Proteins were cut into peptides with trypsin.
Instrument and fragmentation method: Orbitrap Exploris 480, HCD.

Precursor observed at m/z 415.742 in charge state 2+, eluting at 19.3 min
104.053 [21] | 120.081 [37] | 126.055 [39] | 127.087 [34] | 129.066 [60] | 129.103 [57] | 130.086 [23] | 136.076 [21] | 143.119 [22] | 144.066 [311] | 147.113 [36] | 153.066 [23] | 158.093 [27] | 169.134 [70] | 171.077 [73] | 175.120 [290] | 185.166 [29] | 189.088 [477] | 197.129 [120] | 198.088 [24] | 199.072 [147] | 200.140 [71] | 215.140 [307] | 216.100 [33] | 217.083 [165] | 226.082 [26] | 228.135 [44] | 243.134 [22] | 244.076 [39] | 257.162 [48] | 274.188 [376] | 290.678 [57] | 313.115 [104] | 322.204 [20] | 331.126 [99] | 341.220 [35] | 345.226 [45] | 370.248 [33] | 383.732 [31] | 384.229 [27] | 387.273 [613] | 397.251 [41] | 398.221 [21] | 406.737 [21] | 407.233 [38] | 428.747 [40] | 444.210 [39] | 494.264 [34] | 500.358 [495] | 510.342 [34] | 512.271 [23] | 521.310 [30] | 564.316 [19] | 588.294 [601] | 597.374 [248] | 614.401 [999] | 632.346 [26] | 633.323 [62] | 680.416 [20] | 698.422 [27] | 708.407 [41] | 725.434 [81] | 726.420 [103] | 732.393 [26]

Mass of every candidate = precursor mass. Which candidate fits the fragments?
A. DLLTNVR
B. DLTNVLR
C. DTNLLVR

The answer is DTNLLVR, option C. Matched b and y ions per candidate: 2 for A, 3 for B and 8 for C.

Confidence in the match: almost certain
Identified fragments:
y1: 175.12
y2: 274.19
y3: 387.27
y4: 500.36
y5: 614.40
b2: 217.08
b3: 331.13
b4: 444.21
y1-NH3: 158.09
y2-NH3: 257.16
y3-NH3: 370.25
y5-NH3: 597.37
y6-NH3: 698.42
b2-H2O: 199.07
b3-H2O: 313.12
a2: 189.09
prec-H2O 2+: 406.74
internal TN-H2O: 198.09
internal NL-CO: 200.14
internal TN: 216.10
internal NL: 228.14
internal NLL: 341.22